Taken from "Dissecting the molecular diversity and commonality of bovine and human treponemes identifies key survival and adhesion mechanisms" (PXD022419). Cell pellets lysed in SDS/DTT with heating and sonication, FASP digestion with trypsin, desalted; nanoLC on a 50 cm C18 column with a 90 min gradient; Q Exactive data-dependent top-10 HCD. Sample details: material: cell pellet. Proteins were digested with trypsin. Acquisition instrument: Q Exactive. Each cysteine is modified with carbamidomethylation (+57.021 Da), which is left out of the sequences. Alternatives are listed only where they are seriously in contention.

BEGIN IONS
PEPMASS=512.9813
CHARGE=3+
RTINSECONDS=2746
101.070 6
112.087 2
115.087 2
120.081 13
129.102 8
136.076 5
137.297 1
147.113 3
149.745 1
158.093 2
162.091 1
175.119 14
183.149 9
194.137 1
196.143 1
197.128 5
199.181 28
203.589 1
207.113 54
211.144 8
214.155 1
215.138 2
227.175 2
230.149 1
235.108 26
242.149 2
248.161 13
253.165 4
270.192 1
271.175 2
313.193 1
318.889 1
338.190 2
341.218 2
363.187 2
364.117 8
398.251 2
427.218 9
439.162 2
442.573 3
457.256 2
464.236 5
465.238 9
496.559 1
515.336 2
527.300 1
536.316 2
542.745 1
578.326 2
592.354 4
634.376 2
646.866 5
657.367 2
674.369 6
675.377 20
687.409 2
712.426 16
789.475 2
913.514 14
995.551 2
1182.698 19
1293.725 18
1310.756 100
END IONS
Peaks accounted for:
- 175.12: y1 +R
- 194.14: y3^2 +VL
- 515.34: y4 +Q
- 687.41: y6 +TA
- 913.51: y8 +PE
- 457.26: y8^2
- 1182.70: y10 +LR
- 1310.76: y11 +Q
- 712.43: y12^2 +I
- 227.18: b2 +LI
- 158.09: y1-17
- 270.19: y2-18
- 271.18: y2-17
- 1293.73: y11-17
- 646.87: y11-18^2
- 199.18: a2
- 214.16: internal IQ-28
- 242.15: internal IQ
- 341.22: internal QVL
- 398.25: internal QLR
- 101.07: imm(Q)
- 112.09: imm(R-17)
Sequence: LIQLRPETAQVLR (confidence 0.99)
Mods: none
Elemental formula: C68H121N21O19
Error: +4.7 ppm
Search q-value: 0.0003
Source protein: P-type Cu(+) transporter (HMPREF9195_02061, A0AA87TE69)
Observed mass: 1535.922 Da
Residues the ladder does not order: L4-R5, P6-E7, T8-A9, V11-L12